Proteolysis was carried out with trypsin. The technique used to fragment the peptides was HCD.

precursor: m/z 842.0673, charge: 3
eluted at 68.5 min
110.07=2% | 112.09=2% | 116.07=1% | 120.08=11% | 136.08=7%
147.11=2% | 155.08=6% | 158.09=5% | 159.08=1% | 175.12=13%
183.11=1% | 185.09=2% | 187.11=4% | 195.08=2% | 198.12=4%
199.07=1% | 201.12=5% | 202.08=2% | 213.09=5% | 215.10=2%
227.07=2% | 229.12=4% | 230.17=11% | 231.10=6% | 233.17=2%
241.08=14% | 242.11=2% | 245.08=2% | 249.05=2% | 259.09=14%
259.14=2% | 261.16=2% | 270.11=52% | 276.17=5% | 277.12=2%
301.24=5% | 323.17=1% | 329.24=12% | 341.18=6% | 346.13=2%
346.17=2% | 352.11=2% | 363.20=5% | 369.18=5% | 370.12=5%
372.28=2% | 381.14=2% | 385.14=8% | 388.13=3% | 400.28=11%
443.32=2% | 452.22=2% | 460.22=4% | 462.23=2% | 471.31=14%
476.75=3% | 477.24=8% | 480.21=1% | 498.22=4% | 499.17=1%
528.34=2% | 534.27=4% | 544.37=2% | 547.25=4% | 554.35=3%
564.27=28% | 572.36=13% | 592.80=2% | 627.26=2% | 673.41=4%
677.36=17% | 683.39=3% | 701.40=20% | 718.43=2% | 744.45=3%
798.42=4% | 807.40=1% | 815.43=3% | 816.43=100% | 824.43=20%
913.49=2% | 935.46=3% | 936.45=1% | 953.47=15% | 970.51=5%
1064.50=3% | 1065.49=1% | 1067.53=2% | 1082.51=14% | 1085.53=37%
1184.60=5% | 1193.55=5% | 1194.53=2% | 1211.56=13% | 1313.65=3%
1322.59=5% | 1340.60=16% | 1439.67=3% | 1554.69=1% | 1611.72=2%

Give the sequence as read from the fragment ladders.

The neutral mass of the precursor (m/z 842.0673, 3+) is 2523.180 Da.

Reading the y ions from the C-terminus, with water plus a proton (19.018) as the start:
y1 175.12: +156.10 = R
y2 276.17: +101.05 = T
y3 363.20: +87.03 = S
y4 477.24: +114.04 = N
y5 564.27: +87.03 = S
y6 677.36: +113.09 = L/I
y7 824.43: +147.07 = F
y8 953.47: +129.04 = E
y9 1082.51: +129.04 = E
y10 1211.56: +129.05 = E
y11 1340.60: +129.04 = E
y12 1439.67: +99.07 = V
y13 1554.69: +115.02 = D
y14 1611.72: +57.03 = G
Taking the last y ion from MH+ leaves 912.47 = residues left unassigned

Series: b; read from: N-terminus; start: a proton (1.007):
b1 329.24: +328.23 = V with the terminal +229.16
b2 400.28: +71.04 = A
b3 471.31: +71.03 = A
b4 572.36: +101.05 = T
b5 701.40: +129.04 = E
b6 816.43: +115.03 = D
b7 913.49: +97.06 = P
b8 970.51: +57.02 = G
b9 1085.53: +115.02 = D
b10 1184.60: +99.07 = V
b11 1313.65: +129.05 = E

Peptide matched to the spectrum: (tmt)-VAATEDPGDVEEEEFLSNSTR, computed mass 2523.182 Da. These steps cannot tell L from I.

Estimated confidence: 0.99
Marked peaks: y1 (175.12), y2 (276.17), y3 (363.20), y4 (477.24), y5 (564.27), y6 (677.36), y7 (824.43), y8 (953.47), y9 (1082.51), y10 (1211.56), y11 (1340.60), y12 (1439.67), y13 (1554.69), y14 (1611.72), b1 (329.24), b2 (400.28), b3 (471.31), b4 (572.36), b5 (701.40), b6 (816.43), b7 (913.49), b8 (970.51), b9 (1085.53), b10 (1184.60), b11 (1313.65), y1-NH3 (158.09), y2-NH3 (259.14), y3-NH3 (346.17), y4-NH3 (460.22), y5-NH3 (547.25), y7-NH3 (807.40), y8-H2O (935.46), y8-NH3 (936.45), y9-H2O (1064.50), y9-NH3 (1065.49), y10-H2O (1193.55), y10-NH3 (1194.53), y11-H2O (1322.59), b4-H2O (554.35), b5-H2O (683.39), b6-H2O (798.42), b9-H2O (1067.53), a1 (301.24), a2 (372.28), a3 (443.32), a4 (544.37), a5 (673.41), int. PG (155.08), int. LS-H2O (183.11), int. DP-CO (185.09), int. DV-CO (187.11), int. LS (201.12), int. SN (202.08), int. DP (213.09), int. DV (215.10), int. ED-H2O (227.07), int. VE (229.12), int. TE (231.10), int. FL-CO (233.17), int. EE-H2O (241.08), int. ED (245.08), int. EE (259.09), int. FL (261.16), int. DPG (270.11), int. EF (277.12), int. TED (346.13), int. PGDV (369.18), int. EEE-H2O (370.12), int. DPGD (385.14), int. EEE (388.13), int. PGDVE (498.22), int. PGDVEE (627.26), Imm-R-NH3 (112.09), Imm-F (120.08), tag ion (230.17)